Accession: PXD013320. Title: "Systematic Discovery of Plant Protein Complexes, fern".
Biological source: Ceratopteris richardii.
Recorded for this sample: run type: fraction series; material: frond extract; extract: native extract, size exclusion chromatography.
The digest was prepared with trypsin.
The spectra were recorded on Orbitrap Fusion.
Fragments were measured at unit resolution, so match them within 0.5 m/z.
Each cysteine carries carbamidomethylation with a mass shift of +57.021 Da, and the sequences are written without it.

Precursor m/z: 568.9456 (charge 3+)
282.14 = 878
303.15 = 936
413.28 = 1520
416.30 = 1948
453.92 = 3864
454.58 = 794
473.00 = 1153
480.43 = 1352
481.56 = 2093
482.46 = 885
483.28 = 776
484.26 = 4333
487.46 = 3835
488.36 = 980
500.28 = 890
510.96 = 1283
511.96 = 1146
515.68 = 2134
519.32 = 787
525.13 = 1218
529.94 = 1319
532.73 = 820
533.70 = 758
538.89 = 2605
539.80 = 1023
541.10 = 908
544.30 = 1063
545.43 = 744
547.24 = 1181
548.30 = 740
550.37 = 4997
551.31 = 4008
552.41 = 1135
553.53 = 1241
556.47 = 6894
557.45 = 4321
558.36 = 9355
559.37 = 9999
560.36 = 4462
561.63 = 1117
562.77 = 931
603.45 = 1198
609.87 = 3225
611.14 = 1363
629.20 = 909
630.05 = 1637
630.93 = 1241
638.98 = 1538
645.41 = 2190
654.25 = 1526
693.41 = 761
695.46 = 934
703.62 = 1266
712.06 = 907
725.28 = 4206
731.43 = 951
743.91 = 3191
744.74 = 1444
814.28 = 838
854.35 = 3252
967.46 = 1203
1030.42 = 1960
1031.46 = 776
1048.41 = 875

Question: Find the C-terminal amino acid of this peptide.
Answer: R, arginine.

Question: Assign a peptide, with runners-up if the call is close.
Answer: EAVEAEGGAM(ox)SVAALQR (confidence 0.99)

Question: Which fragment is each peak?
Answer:
558.36 y_5+
487.46 y_4+
609.87 b_13++
538.89 y_11++
645.41 b_14++
481.56 b_10++
416.30 y_3+
638.98 y_13++
703.62 y_14++
525.13 b_11++
603.45 y_12++
488.36 y_4+ iso1
303.15 y_2+
629.20 b_6+
500.28 b_5+
282.14 b_3-H2O+
1048.41 b_11+
814.28 b_9+

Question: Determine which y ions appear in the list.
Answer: y2, y3, y4, y5, y11, y12, y13 and y14.

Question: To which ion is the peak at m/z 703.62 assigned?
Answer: The ion at m/z 703.62 is y_14++, corresponding to the last 14 residues (EAEGGAMSVAALQR), charge 2+.